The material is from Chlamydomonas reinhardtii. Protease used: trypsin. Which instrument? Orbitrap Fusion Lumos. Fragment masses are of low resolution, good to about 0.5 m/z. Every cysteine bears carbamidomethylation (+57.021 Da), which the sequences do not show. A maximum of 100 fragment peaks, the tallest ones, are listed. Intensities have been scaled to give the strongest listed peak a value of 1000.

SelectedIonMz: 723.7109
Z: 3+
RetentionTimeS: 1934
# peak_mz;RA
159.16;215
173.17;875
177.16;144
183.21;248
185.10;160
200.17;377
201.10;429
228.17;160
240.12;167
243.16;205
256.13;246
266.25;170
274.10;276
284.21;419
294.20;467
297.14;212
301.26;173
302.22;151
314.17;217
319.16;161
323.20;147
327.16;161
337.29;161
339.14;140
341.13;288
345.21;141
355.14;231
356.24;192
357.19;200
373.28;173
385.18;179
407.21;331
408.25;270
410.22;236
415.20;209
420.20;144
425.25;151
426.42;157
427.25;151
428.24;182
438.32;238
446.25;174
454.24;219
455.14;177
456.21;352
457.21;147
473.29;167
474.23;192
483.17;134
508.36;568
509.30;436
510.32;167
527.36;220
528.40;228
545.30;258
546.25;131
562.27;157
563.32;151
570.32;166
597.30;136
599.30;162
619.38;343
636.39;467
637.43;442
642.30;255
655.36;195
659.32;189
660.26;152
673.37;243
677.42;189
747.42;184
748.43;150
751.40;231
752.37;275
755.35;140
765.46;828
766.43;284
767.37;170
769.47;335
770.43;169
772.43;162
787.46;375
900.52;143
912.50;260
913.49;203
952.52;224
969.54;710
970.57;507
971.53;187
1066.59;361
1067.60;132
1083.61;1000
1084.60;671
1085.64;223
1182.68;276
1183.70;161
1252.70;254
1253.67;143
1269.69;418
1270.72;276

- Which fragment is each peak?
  [(173.17, "a2+"), (201.10, "b2+"), (284.21, "b3-H2O+"), (294.20, "y2+"), (345.21, "a4+"), (373.28, "b4+"), (407.21, "y3+"), (474.23, "b5+"), (508.36, "y4+"), (527.36, "b6-H2O+"), (545.30, "b6+"), (619.38, "y5-NH3+"), (636.39, "y5+"), (655.36, "b7-H2O+"), (673.37, "b7+"), (747.42, "y6-H2O+"), (765.46, "y6+"), (766.43, "y6+ isotope"), (769.47, "b8-H2O+"), (787.46, "b8+"), (900.52, "b9+"), (912.50, "y7+"), (952.52, "y8-NH3+"), (969.54, "y8+"), (970.57, "y8+ isotope"), (1066.59, "y9-NH3+"), (1067.60, "y9-NH3+ isotope"), (1083.61, "y9+"), (1084.60, "y9+ isotope"), (1182.68, "y10+"), (1183.70, "y10+ isotope"), (1269.69, "y11+"), (1270.72, "y11+ isotope")]

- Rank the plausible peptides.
  VTTATAQNLSVNGFEQTLFK - 0.99

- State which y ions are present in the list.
  y2, y3, y4, y5, y6, y7, y8, y9, y10 and y11.

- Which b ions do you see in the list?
  b2, b4, b5, b6, b7, b8 and b9.